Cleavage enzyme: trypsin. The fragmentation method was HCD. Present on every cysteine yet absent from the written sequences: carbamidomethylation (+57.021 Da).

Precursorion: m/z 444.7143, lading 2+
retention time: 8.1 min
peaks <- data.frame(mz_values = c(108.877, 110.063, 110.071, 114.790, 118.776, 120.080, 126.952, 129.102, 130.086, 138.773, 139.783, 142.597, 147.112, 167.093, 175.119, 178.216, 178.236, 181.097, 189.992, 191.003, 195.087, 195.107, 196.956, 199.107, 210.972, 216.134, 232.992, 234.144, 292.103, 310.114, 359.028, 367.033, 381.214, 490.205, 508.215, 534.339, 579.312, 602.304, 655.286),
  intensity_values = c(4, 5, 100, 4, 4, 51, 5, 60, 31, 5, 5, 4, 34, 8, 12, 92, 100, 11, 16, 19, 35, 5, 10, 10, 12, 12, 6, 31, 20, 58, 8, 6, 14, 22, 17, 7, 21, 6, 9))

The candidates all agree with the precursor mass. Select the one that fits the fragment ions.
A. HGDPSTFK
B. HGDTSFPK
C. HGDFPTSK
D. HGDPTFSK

D fits best.

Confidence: 99%
Interpreted peaks:
| m/z | ion |
|---|---|
| 110.071 | H immonium |
| 129.102 | y(1)-18 |
| 310.114 | b(3) |
| 120.080 | F immonium |
| 195.087 | b(2) |
| 147.112 | y(1) |
| 130.086 | y(1)-17 |
| 234.144 | y(2) |
| 490.205 | b(5)-18 |
| 579.312 | y(5) |
| 292.103 | b(3)-18 |
| 508.215 | b(5) |
| 381.214 | y(3) |
| 216.134 | y(2)-18 |
| 181.097 | int. PT-18 |
| 199.107 | int. PT |
| 655.286 | b(6) |
| 167.093 | a(2) |